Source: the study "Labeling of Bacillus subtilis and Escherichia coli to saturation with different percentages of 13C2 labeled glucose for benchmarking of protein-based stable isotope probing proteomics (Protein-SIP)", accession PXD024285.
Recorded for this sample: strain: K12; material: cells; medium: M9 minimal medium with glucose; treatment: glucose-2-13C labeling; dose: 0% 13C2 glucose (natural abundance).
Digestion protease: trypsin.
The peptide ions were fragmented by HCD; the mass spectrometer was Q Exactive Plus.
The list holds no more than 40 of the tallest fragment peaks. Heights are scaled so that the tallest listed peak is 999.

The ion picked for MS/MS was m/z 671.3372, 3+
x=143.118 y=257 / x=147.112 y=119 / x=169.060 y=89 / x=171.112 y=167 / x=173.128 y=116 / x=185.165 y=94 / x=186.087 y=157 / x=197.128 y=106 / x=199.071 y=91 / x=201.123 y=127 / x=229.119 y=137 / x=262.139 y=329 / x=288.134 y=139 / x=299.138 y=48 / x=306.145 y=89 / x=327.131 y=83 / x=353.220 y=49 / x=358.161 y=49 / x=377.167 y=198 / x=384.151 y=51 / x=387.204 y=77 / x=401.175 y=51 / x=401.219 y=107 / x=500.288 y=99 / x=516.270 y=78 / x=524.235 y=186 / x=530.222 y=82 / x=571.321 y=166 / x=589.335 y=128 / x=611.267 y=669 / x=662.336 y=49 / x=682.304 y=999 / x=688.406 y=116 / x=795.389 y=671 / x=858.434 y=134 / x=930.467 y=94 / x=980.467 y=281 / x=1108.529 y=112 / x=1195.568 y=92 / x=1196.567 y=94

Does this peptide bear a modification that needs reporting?
No modifications to list.

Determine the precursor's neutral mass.
The m/z less the proton mass (1.00728), all multiplied by 3, is 2010.990 Da.

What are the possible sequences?
LGFTVAVESGAGQLASFDDK - near certain

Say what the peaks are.
143.12 = a2 | 147.11 = y1 | 171.11 = b2 | 173.13 = TV-CO internal | 186.09 = GQ internal | 201.12 = TV internal | 229.12 = VE internal | 262.14 = y2 | 288.13 = GFT-H2O internal | 306.15 = GFT internal | 377.17 = y3 | 401.22 = b4-H2O | 500.29 = b5-H2O | 524.24 = y4 | 571.32 = b6-H2O | 589.34 = b6 | 611.27 = y5 | 682.30 = y6 | 688.41 = b7 | 795.39 = y7 | 980.47 = y9 | 1108.53 = y11 | 1195.57 = y12 | 1196.57 = y12 13C

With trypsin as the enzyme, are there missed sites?
No, none.

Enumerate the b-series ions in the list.
b2, b6 and b7.